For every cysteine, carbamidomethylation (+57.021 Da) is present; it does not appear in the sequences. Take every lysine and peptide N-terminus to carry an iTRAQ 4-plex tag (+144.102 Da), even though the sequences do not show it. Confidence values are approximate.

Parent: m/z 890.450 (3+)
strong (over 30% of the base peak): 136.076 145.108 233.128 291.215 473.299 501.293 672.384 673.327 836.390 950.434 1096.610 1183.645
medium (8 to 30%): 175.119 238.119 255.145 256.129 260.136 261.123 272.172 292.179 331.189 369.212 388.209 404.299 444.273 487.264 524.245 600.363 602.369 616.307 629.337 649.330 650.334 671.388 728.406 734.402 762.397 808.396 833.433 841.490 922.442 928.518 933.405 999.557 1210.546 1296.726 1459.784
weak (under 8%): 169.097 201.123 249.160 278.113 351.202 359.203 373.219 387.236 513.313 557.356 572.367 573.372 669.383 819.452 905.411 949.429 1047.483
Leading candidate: DLNEGYNPYYISPASLVAQASPR (prob. 99%)
Modifications: only the fixed ones
Calculated mass: 2668.3255 Da
Matched intensity: 63%
Bonds covered: 20 of 22
Protein: Sperm microtubule associated protein 2 (Spmap2, Q9JMB1)
Protein's organism: Mus musculus
Precursor neutral mass: 2668.328 Da
Stretches of unproven order: A18-A20
Peaks accounted for:
m/z 950.43: b7
m/z 1096.61: y11
m/z 136.08: immonium Y
m/z 673.33: b5
m/z 1183.65: y12
m/z 836.39: b6
m/z 145.11: intact tag
m/z 233.13: internal PY-CO
m/z 629.34: y6
m/z 616.31: b4
m/z 487.26: b3
m/z 728.41: y7
m/z 1296.73: y13
m/z 928.52: y9
m/z 175.12: y1
m/z 256.13: internal SPA
m/z 255.15: y2-NH3
m/z 808.40: a6
m/z 999.56: y10
m/z 841.49: y8
m/z 261.12: internal PY
m/z 272.17: y2
m/z 1459.78: y14
m/z 260.14: b1
m/z 922.44: a7
m/z 238.12: internal SPA-H2O
m/z 369.21: internal ISPA
m/z 933.41: b7-NH3
m/z 1210.55: b9
m/z 169.10: internal PA
m/z 359.20: y3
m/z 1047.48: b8
m/z 373.22: b2
m/z 201.12: internal IS
m/z 278.11: internal YN

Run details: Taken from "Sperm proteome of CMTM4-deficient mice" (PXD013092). The sample comes from Mus musculus. Sample conditions: material: sperm; itraq mix: Cmtm4 knockout and wild type. Cleaved with trypsin. Spectrometer: Q Exactive.